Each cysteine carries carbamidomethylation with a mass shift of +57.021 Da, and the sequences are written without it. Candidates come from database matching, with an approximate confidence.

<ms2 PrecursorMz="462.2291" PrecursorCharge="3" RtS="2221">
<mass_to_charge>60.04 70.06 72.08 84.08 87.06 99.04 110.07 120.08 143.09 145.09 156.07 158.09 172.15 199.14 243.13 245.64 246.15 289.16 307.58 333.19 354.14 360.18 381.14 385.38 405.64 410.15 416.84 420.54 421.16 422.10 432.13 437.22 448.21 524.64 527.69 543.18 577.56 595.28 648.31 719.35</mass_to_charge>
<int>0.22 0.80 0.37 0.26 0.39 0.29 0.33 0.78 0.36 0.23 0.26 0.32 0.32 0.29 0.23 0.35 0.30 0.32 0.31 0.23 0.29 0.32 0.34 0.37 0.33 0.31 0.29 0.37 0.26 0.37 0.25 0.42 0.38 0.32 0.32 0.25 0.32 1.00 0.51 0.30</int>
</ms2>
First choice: HLADPNAAFSDAR
Estimated confidence: 99%
Other contenders: none found
Modified residues: none; Chemical formula: C59H89N19O20; Intensity explained: 42%; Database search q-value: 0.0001; Protein match: DUF7124 domain-containing protein (HFX_2355, I3R732); Residues whose order the peaks leave open: H1-D4, P5-N6, S10-D11, A12-R13
What each peak is:
y2: 246.15
y4: 448.21
y5: 595.28
b4: 437.22
b6: 648.31
b7: 719.35
b7^2: 360.18
y1-NH3: 158.09
S immonium: 60.04
P immonium: 70.06
N immonium: 87.06
H immonium: 110.07
F immonium: 120.08

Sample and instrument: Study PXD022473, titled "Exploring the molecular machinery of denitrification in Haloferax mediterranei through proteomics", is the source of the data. The biological source of the sample is Haloferax mediterranei ATCC 33500. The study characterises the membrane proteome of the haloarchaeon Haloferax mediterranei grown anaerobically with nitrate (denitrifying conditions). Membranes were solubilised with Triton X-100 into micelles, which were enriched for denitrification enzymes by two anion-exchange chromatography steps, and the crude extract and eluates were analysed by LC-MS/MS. Enzyme: trypsin. Peptides were fragmented with CID.